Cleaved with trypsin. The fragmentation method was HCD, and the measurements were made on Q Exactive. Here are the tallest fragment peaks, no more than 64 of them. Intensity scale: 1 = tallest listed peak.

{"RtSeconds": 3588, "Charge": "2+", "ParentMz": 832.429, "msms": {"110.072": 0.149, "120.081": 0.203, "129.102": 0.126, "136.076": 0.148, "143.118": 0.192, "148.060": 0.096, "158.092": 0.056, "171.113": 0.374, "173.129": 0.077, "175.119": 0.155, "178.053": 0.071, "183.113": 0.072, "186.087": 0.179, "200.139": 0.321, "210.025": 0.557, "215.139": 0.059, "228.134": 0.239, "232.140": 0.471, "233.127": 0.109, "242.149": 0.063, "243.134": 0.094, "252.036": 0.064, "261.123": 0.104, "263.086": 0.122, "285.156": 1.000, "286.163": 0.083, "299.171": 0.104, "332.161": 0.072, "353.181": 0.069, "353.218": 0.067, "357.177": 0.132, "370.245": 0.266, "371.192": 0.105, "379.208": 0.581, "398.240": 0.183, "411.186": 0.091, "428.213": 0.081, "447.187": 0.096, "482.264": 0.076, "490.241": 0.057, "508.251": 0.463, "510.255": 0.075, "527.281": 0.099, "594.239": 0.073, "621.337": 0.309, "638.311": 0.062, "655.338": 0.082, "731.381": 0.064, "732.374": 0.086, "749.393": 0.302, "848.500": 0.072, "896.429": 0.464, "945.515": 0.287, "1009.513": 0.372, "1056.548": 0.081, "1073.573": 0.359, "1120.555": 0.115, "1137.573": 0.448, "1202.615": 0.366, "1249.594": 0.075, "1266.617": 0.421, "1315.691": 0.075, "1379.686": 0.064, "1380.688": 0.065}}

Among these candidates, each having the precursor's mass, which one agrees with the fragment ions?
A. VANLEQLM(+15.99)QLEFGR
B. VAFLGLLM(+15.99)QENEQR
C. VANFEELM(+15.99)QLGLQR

Final answer: A, VANLEQLM(+15.99)QLEFGR. Match counts for b and y ions: 16 for A, 2 for B and 4 for C.

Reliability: 0.99
Ions assigned:
- Imm-F, 120.081
- a2, 143.118
- y1-NH3, 158.092
- b2, 171.113
- y1, 175.119
- int(AN), 186.087
- int(NL-CO), 200.139
- int(LE-CO), 215.139
- int(NL), 228.134
- y2, 232.140
- int(QL), 242.149
- int(LE), 243.134
- b3, 285.156
- int(ANL), 299.171
- int(LEQ-H2O), 353.181
- int(NLE), 357.177
- a4, 370.245
- int(LEQ), 371.192
- y3, 379.208
- b4, 398.240
- int(ANLE), 428.213
- y4-H2O, 490.241
- y4, 508.251
- b5-NH3, 510.255
- b5, 527.281
- y5, 621.337
- b6-NH3, 638.311
- b6, 655.338
- y6-H2O, 731.381
- y6-NH3, 732.374
- y6, 749.393
- y7, 896.429
- y8-CH4SO, 945.515
- y8, 1009.513
- y9-CH4SO, 1073.573
- y9-NH3, 1120.555
- y9, 1137.573
- y10-CH4SO, 1202.615
- y10-NH3, 1249.594
- y10, 1266.617
- y11-CH4SO, 1315.691
- y11, 1379.686
- y11 iso1, 1380.688